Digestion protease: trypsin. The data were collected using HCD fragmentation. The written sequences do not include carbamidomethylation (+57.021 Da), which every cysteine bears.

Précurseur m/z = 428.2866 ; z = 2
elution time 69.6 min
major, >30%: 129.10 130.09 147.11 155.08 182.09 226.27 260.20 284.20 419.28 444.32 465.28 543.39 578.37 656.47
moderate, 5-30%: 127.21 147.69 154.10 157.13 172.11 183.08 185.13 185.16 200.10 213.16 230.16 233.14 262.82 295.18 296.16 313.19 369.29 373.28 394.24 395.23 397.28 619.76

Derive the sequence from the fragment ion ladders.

The uncharged mass of the precursor at m/z 428.2866 (2+) is 854.559 Da.

y fragments, read from the C-terminus, starting with one water and one proton (19.018):
y1 147.11: +128.09 = K
y2 260.20: +113.09 = L/I
y3 373.28: +113.08 = L/I
y4 444.32: +71.04 = A
y5 543.39: +99.07 = V
y6 656.47: +113.08 = L/I
MH+ minus the last y ion: 199.10 = perhaps A + Q (order unknown)

b ladder from the N-terminus, baseline proton = 1.007:
b2 200.10: +199.09 = perhaps A + Q (order unknown)
b3 313.19: +113.09 = L/I

Together the steps give [gap 199.09]LVALLK, with each open stretch written as its mass. Leu and Ile weigh the same, so both are written L.

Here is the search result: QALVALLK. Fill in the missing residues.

Gap 199.09 -> QA (199.096)
Peptide mass: 854.559 Da (calculated).

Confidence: 0.99
Assigned peaks: {"y1-18": 129.10, "y1-17": 130.09, "y1": 147.11, "internal AL-28": 157.13, "a2": 172.11, "b2-18": 182.09, "b2-17": 183.08, "internal AL": 185.13, "internal LV-28": 185.16, "b2": 200.10, "internal LV": 213.16, "y2": 260.20, "internal ALV": 284.20, "b3-18": 295.18, "b3-17": 296.16, "b3": 313.19, "y3": 373.28, "b4-18": 394.24, "b4-17": 395.23, "internal LVAL": 397.28, "prec-18(2+)": 419.28, "y4": 444.32, "b5-18": 465.28, "y5": 543.39, "b6-18": 578.37, "y6": 656.47}